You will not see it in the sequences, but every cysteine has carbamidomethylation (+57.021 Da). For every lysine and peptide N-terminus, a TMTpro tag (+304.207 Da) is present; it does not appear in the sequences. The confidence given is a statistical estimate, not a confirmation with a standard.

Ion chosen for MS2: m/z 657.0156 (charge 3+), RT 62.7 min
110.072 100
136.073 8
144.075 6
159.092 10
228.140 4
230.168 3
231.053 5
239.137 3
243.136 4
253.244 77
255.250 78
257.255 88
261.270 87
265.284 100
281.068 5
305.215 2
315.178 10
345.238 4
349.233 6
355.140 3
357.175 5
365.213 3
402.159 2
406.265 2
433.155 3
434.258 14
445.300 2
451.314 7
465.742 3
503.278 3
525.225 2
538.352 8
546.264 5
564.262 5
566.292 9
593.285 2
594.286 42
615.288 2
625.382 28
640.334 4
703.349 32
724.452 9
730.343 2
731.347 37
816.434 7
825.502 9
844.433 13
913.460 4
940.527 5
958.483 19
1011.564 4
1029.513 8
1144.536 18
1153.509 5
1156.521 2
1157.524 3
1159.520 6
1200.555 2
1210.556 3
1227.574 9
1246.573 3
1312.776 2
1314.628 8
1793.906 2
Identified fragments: 110.072: Imm-H | 305.215: whole tag | 357.175: b3-H2O++ | 402.159: internal NADT | 406.265: a1 | 434.258: b1 | 451.314: y1 | 525.225: internal CHLN | 538.352: y2 | 564.262: b7-NH3++ | 566.292: a2 | 594.286: b2 | 625.382: y3 | 703.349: a3 | 724.452: y4 | 731.347: b3 | 816.434: a4 | 825.502: y5 | 844.433: b4 | 940.527: y6 | 958.483: b5 | 1011.564: y7 | 1029.513: b6 | 1144.536: b7 | 1227.574: b8-H2O
Best candidate: ECHLNADTVSSK [secure, 99%]
Theoretical neutral mass: 1968.0232 Da; Precursor error: +0.9 ppm; Matched intensity: 41%; Precursor neutral mass: 1968.025 Da

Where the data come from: Origin (species): Cricetulus griseus. Sample conditions: run type: fraction series; strain: CHO-K1 GS; material: cells; extract: tryptic peptides, high pH reversed-phase fraction; fraction: fraction 2. The protease used was trypsin. For these measurements the instrument was timsTOF Pro.